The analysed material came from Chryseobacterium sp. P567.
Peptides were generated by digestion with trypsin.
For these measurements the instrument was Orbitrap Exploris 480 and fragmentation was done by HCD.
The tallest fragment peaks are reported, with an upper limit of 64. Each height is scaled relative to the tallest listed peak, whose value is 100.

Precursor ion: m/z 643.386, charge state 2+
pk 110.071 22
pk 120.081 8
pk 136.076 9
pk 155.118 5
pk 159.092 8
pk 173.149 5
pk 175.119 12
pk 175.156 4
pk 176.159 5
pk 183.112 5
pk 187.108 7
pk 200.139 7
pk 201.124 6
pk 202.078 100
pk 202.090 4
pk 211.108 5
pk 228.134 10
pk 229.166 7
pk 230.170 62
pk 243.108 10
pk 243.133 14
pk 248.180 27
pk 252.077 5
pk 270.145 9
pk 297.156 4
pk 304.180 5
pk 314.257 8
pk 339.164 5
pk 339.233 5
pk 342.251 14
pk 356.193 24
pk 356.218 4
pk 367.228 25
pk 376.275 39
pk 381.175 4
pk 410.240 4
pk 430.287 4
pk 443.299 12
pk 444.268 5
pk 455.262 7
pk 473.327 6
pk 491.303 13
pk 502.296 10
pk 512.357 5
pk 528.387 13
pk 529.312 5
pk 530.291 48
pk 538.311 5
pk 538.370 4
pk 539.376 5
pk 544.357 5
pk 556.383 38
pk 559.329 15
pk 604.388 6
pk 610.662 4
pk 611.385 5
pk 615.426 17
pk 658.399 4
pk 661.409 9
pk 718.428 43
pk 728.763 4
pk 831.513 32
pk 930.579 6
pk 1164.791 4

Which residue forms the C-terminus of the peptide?
Lysine (K).

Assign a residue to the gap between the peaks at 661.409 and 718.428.
Gap 57.019: glycine (G), residue mass 57.021.

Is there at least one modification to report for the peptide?
Yes (a TMT 6/10/11-plex tag on K10).

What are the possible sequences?
LNQVIGGIDK[+229.1629]
Chance of being right: 99%
Also possible: none

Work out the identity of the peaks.
376.28 is y1 +K[+229.1629] | 491.30 is y2 +D | 604.39 is y3 +I | 661.41 is y4 +G | 718.43 is y5 +G | 831.51 is y6 +I | 930.58 is y7 +V | 228.13 is b2 +LN | 356.19 is b3 +Q | 455.26 is b4 +V | 211.11 is b2-NH3 | 339.16 is b3-NH3 | 200.14 is a2 | 230.17 is cleaved tag

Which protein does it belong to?
MCE family protein (EU348_13330, A0A411DP20, Chryseobacterium indologenes), residues 256 to 265.

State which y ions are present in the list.
y1, y2, y3, y4, y5, y6 and y7.

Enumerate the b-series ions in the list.
b2, b3 and b4.